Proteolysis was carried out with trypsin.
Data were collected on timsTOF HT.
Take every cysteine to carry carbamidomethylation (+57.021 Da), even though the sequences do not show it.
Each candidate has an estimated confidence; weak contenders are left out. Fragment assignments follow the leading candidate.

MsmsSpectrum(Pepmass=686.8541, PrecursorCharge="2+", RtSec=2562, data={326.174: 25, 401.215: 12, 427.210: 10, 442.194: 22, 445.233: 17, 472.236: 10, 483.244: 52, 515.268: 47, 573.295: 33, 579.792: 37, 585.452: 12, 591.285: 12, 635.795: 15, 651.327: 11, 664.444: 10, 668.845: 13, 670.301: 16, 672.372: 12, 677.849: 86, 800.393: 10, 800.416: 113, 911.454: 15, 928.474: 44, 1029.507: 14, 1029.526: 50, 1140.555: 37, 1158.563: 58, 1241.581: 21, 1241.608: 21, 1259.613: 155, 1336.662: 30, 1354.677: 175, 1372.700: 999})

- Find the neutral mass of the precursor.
  1371.694 Da = 2 × (m/z − 1.00728).

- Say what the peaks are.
  - y4, 483.24
- y7, 800.42
- y8, 928.47
- y9, 1029.53
- y9^2+, 515.27
- y10, 1158.56
- y10^2+, 579.79
- y11, 1259.61
- b4, 445.23
- b5, 573.30
- y6-17, 670.30
- y8-17, 911.45
- y10-18, 1140.56
- y11-18, 1241.61
- b3-18, 326.17
- b11-17^2+, 591.29
- parent-18^2+, 677.85
- parent, 1372.70

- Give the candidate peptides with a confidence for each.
  ITETQLGFNHGR
Confidence: 0.99

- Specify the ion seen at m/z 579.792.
  The ion y10^2+ gives the peak at m/z 579.792; it corresponds to the last 10 residues (ETQLGFNHGR), charge 2+.

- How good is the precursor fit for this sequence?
  We calculate m/z 686.8520, so the error is +3.0 ppm.

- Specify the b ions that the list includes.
  b4 and b5.